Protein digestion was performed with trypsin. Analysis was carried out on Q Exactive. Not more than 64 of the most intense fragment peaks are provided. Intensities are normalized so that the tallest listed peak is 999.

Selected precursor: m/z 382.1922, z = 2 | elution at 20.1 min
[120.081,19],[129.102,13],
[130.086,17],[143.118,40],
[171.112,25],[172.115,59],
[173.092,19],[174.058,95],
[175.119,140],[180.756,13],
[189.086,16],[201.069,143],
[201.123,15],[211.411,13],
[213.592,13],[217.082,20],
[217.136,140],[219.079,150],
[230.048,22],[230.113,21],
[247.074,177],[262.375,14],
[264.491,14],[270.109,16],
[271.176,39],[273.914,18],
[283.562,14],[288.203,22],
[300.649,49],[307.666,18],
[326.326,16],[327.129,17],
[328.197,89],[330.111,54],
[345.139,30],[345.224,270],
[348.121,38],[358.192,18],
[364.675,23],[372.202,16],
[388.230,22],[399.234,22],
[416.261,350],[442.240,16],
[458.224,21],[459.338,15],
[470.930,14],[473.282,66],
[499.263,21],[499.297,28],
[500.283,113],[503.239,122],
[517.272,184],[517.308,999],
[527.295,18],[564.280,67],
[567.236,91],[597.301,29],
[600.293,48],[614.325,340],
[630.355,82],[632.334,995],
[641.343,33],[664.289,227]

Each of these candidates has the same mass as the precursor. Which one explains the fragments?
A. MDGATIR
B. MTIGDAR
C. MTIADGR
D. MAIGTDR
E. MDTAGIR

Choice E, MDTAGIR. How many b and y ions does each candidate match? 5 for A, 2 for B, 2 for C, 2 for D and 8 for E.

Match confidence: 0.99
Peak labels:
int. GI-CO	143.118
int. GI	171.112
int. TA	173.092
y1	175.119
int. DT-CO	189.086
int. DT	217.082
a2	219.079
int. TAG	230.113
b2	247.074
y2-NH3	271.176
y2	288.203
y6-H2O++	307.666
y3-NH3	328.197
b3-H2O	330.111
int. DTAG	345.139
y3	345.224
b3	348.121
y4-NH3	399.234
y4	416.261
y5-H2O	499.297
y5-NH3	500.283
y5	517.308
y6-H2O	614.325
y6	632.334